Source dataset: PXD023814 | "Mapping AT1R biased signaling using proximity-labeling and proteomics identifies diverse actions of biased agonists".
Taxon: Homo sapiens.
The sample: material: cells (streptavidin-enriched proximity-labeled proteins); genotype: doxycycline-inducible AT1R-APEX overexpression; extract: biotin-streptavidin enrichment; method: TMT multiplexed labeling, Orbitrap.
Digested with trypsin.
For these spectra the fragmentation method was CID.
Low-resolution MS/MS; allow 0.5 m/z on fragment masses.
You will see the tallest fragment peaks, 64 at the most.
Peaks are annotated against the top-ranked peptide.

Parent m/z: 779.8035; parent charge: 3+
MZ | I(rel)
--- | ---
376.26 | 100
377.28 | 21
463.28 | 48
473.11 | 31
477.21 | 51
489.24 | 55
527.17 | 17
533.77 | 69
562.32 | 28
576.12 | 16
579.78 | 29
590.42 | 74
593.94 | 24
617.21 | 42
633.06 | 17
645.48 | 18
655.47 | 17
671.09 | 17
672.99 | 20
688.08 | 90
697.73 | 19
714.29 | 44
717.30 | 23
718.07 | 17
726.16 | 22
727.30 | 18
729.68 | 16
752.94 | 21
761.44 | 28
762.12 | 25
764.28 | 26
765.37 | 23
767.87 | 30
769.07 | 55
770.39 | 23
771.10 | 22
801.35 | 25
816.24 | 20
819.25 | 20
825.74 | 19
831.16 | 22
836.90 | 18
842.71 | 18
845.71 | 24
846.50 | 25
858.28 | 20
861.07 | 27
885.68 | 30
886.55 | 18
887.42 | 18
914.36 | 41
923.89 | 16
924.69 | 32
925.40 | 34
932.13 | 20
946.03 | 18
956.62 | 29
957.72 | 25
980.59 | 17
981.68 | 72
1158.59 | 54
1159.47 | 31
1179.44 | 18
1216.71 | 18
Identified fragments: 376.26 [y(1)], 377.28 [y(1) 13C], 473.11 [b(2)], 477.21 [b(6)++], 489.24 [y(2)], 533.77 [b(7)++], 579.78 [y(8)++], 590.42 [b(8)++], 617.21 [y(3)], 688.08 [y(4)], 761.44 [y(11)++], 769.07 [b(11)++], 801.35 [y(5)], 816.24 [b(5)], 825.74 [b(12)++ or y(12)++], 861.07 [b(13)++], 981.68 [b(15)++], 1158.59 [y(8)], 1159.47 [y(8) 13C], 1179.44 [b(8)]
Peptide: (+229.16)-ENTIEHLLPLFLAQLK(+229.16) - near certain
Modifications: a TMT 6/10/11-plex tag on the N-terminus and a TMT 6/10/11-plex tag on K16
Chemical formula: C104[13C]8H183N23[15N]2O28
Mass error: +0.6 ppm
Explained intensity: 47%
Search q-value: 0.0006